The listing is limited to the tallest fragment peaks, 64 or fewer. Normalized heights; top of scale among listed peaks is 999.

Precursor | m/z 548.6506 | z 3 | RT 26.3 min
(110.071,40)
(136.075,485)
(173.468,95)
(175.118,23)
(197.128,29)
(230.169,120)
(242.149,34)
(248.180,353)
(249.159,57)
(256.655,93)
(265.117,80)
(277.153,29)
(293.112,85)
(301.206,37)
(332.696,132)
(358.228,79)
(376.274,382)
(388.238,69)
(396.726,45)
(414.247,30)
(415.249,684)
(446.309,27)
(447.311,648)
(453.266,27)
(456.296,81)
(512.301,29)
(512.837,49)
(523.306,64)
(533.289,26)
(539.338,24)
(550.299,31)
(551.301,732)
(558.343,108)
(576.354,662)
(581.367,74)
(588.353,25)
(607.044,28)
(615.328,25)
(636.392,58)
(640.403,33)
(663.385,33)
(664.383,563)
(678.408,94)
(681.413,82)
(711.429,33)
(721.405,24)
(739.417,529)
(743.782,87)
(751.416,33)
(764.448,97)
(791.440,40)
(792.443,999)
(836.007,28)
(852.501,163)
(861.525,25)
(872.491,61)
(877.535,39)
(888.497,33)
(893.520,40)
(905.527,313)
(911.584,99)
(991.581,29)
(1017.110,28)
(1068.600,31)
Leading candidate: [TMT6plex]-ASYLQLYEAK[TMT6plex] 0.99
Modifications: a TMT 6/10/11-plex tag on the N-terminus and a TMT 6/10/11-plex tag on K10 | Matched intensity: 70% | Bonds covered: 9 of 9 | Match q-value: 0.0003 | Measured neutral mass: 1642.930 Da
Peaks accounted for: 136.075 = imm. Y, 230.169 = intact tag, 242.149 = int LQ, 249.159 = int YL-CO, 265.117 = int YE-CO, 277.153 = int YL, 293.112 = int YE, 301.206 = b1+, 376.274 = y1+, 388.238 = b2+, 447.311 = y2+, 523.306 = a3+, 533.289 = b3-H2O+, 551.301 = b3+, 558.343 = y3-H2O+, 576.354 = y3+, 636.392 = a4+, 664.383 = b4+, 721.405 = y4-H2O+, 739.417 = y4+, 764.448 = a5+, 792.443 = b5+, 852.501 = y5+, 877.535 = a6+, 888.497 = b6-NH3+, 905.527 = b6+

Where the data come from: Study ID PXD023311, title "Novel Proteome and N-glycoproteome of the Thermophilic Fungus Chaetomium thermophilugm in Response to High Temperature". Origin (species): Thermochaetoides thermophila. Sample conditions: strain: CGMCC 3.17990; material: mycelium; medium: CCM medium; time: 3 days growth; temperature: 30, 50 and 55 °C mixed in one TMT set; fraction: 12. The protease used was trypsin. Acquisition details: instrument Q Exactive Plus, fragmentation HCD.